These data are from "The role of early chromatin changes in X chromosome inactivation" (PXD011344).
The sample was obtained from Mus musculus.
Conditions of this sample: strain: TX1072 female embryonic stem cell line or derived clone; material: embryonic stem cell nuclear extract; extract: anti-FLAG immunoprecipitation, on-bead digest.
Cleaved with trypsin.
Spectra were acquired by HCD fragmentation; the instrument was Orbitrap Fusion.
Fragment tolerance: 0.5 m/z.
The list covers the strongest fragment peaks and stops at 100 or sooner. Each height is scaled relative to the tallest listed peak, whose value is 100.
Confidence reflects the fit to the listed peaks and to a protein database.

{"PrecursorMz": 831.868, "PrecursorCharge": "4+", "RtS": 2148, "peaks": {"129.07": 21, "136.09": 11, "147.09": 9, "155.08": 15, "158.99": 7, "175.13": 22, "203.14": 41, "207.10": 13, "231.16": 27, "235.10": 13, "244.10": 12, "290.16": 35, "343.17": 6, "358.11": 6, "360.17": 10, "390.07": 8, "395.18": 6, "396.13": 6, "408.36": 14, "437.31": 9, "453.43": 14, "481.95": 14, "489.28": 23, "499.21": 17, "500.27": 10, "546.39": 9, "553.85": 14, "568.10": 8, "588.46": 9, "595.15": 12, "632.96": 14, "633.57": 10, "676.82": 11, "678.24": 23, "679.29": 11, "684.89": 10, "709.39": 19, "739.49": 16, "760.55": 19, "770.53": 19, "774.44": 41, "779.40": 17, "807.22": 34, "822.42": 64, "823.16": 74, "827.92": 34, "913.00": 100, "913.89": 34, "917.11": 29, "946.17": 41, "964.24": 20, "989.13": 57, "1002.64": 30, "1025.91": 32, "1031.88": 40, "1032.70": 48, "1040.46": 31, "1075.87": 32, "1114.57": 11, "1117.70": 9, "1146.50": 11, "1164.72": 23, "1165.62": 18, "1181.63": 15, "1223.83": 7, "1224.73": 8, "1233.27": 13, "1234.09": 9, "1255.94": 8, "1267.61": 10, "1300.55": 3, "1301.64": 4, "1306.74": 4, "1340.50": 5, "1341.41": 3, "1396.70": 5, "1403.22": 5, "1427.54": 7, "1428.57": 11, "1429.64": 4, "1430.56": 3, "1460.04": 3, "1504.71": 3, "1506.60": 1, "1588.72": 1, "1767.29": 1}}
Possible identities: {"VMEEVSAIHTSQDDRSSASTTEFHCVADDR isolated at M+1": "45%", "VMEEVSAIHTSQ(+0.98)DDRSSASTTEFHCVADDR": "30%", "VMEEVSAIHTSQDDR(+0.98)SSASTTEFHCVADDR": "5%", "something else": "20%"}
Neutral mass: 3323.443 Da (M+1 peak)
Peak assignments for the leading candidate:
| m/z | ion |
|---|---|
| 913.00 | y25 3+ |
| 822.42 | y22 3+ |
| 989.13 | y27 3+ |
| 203.14 | a2 |
| 946.17 | y26 3+ |
| 1031.88 | y28 3+ |
| 290.16 | y2 |
| 1075.87 | y29 3+ |
| 917.11 | b25 3+ |
| 231.16 | b2 |
| 678.24 | y6 |
| 489.28 | b4 |
| 1164.72 | y21 2+ |
| 175.13 | y1 |
| 499.21 | b9 2+ |
| 1181.63 | b22 2+ |
| 632.96 | y17 3+ |
| 408.36 | y7 2+ |
| 481.95 | y8 2+ |
| 1233.27 | y22 2+ |
| 679.29 | y6 M+1 |
| 360.17 | b3 |
| 546.39 | y9 2+ |
| 1427.54 | b13 |
| 343.17 | b3-NH3 |
| 1460.04 | b27 2+ |